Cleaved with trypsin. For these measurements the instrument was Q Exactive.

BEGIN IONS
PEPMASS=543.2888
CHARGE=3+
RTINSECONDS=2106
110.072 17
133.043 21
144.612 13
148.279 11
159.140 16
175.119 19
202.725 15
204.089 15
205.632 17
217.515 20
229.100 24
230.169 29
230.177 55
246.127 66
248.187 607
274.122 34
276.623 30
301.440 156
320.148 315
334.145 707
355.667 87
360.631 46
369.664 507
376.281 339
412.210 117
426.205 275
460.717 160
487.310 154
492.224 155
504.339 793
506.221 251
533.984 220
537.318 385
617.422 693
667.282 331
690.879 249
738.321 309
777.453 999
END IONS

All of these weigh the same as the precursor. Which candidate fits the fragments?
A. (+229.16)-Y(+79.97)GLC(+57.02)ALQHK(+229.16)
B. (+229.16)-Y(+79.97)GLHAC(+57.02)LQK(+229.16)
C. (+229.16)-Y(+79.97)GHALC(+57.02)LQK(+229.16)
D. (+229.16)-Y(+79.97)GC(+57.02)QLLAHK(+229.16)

It is C, (+229.16)-Y(+79.97)GHALC(+57.02)LQK(+229.16). The counts of b and y ions that match are 1 for A, 6 for B, 10 for C and 1 for D.

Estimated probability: 99%
Explained peaks: {"y1": 376.281, "y2": 504.339, "y3": 617.422, "y4": 777.453, "b3": 667.282, "b3²⁺": 334.145, "b4": 738.321, "b4²⁺": 369.664, "b5²⁺": 426.205, "b6²⁺": 506.221, "y2-NH3": 487.310, "int(LC(+57.02)-CO)": 246.127, "int(LC(+57.02))": 274.122, "imm. H": 110.072, "imm. C(cam)": 133.043, "intact tag": 230.169}